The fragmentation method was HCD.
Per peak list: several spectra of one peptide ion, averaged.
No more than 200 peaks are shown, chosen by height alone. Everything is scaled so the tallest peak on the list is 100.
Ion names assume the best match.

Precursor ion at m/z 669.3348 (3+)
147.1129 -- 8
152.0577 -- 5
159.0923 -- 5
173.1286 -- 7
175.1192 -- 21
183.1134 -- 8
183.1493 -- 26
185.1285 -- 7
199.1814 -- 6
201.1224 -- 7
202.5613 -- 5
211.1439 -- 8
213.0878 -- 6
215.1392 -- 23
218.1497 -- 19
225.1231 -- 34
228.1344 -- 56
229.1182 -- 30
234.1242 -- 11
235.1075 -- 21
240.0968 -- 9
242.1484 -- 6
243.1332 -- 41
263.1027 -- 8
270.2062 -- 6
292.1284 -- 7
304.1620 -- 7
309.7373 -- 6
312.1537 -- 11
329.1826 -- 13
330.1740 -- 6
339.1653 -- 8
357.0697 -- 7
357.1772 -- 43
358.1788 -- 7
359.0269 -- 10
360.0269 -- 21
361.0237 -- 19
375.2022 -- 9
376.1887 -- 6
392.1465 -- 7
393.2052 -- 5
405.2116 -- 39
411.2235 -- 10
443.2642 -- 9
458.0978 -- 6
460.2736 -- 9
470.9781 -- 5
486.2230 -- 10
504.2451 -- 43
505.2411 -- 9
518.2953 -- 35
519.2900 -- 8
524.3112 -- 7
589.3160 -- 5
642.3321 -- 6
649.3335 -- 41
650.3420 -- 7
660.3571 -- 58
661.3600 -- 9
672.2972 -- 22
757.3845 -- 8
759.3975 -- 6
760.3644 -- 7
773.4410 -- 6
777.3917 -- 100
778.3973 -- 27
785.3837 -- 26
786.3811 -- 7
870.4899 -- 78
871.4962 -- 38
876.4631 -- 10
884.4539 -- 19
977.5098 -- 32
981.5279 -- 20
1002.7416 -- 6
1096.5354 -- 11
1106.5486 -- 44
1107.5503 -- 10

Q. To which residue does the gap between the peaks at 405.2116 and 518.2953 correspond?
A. They sit 113.0837 apart, and that matches leucine or isoleucine (L/I) (residue mass 113.0841).

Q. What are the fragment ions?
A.
159.09	W immonium
173.13	internal-TV-28
175.12	y1
183.11	internal-TV-18
201.12	internal-TV
215.14	a2
225.12	b2-18
228.13	internal-VQ
243.13	b2
304.16	y2
329.18	a4
339.17	b4-18
357.18	b4
358.18	b4 iso1
405.21	y3
486.22	b5
518.30	y4
519.29	y4 iso1
649.33	y5
650.34	y5 iso1
672.30	b6
757.38	a7
760.36	y6-17
777.39	y6
778.40	y6 iso1
785.38	b7
786.38	b7 iso1
876.46	y7
977.51	y8
1106.55	y9
1107.55	y9 iso1

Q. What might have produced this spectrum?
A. IEGGEWLV[Oxidation]ETVQMLTER
Reliability: very strong

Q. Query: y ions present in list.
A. y1, y2, y3, y4, y5, y6, y7, y8 and y9.

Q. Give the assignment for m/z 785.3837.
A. Assignment for m/z 785.3837: b7, i.e. the first 7 residues (IEGGEWL), charge 1+.

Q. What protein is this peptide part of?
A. 3-methyl-2-oxobutanoate hydroxymethyltransferase (panB, P31057), residues 113 to 129.